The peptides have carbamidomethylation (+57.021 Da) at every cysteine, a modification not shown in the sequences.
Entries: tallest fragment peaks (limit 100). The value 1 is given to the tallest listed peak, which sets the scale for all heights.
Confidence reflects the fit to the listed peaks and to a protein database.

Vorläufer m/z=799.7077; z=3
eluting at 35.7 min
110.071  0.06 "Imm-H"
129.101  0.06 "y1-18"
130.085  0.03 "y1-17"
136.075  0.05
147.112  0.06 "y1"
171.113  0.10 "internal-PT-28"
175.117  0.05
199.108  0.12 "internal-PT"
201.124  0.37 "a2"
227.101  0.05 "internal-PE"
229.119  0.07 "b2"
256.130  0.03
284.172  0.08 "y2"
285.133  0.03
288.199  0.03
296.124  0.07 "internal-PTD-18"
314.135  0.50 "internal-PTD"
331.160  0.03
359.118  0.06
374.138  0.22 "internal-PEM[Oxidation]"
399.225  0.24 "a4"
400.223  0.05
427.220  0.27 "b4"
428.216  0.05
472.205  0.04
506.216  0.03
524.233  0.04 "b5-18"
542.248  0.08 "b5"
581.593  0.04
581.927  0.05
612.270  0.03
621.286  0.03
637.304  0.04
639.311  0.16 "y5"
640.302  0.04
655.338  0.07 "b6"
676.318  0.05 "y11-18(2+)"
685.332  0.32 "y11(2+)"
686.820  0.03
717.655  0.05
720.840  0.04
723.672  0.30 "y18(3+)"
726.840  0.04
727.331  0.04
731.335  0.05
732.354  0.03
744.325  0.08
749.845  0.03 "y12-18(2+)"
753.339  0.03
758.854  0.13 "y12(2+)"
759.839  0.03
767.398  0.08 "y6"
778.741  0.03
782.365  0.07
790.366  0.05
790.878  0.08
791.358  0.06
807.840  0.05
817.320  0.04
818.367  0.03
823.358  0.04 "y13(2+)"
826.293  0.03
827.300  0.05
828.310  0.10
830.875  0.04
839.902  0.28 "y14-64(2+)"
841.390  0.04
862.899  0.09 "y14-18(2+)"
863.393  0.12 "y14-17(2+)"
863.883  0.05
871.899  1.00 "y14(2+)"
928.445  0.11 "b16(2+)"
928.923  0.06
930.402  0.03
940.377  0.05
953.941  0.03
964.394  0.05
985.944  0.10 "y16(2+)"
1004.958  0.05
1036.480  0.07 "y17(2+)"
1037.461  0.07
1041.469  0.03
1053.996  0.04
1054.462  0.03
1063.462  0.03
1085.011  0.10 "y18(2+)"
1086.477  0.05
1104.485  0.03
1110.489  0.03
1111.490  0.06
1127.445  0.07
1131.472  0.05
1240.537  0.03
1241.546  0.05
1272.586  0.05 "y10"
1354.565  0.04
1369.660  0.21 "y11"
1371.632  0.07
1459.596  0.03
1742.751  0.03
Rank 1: DLPTDIPEM[Oxidation]PPCTFKPEEHK, probability 0.99
PTMs: oxidation on M9; Formula: C105H161N25O35S2; Error: -0.7 ppm; Explained intensity: 67%; Bonds covered: 14 of 19; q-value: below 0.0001; Precursor neutral mass: 2396.101 Da; Order taken from the database: D1-L2, P11-F14

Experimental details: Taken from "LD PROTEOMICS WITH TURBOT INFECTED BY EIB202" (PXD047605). The sample comes from Scophthalmus maximus. Digest: trypsin. The instrument in this experiment was Q Exactive HF; ions were fragmented by HCD.